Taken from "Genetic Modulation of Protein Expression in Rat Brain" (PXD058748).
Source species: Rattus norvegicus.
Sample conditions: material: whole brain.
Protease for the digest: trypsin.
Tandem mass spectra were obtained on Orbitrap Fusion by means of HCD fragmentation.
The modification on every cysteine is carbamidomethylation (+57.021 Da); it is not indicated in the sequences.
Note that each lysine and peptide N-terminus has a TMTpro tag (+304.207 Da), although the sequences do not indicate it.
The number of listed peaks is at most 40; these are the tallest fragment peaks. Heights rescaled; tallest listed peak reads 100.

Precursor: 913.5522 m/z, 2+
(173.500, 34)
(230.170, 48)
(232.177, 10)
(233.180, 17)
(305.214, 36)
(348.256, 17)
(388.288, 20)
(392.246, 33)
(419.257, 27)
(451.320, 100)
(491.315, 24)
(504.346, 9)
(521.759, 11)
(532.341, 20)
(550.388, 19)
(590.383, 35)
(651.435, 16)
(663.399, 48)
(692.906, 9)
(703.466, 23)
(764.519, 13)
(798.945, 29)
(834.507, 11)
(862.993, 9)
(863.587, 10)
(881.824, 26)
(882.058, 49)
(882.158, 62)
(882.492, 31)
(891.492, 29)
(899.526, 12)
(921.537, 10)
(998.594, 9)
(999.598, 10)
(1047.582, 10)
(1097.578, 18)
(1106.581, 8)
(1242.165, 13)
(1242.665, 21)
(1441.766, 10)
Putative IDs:
- NLM[+15.9949]NAVVLTVK (prob. 99%)
PTMs: oxidation on M3 | Formula: C69[13C]14H146N16[15N]4O22S | Mass error: -5.1 ppm | Matched intensity: 30% | Source protein: Catenin alpha-2 (Ctnna2, A0ABK0LFY4) | Residues: 884-894 | Protein's organism: Rattus norvegicus | Neutral mass: 1825.090 Da | Residues the ladder does not order: M3-V6
Labelled peaks: y1+ at 451.320; y2+ at 550.388; y3+ at 651.435; y4+ at 764.519; y5+ at 863.587; b1+ at 419.257; b2+ at 532.341; b6-CH4SO+ at 899.526; b7-CH4SO+ at 998.594; a2+ at 504.346; whole tag at 305.214; b7-CH4SO+ isotope at 999.598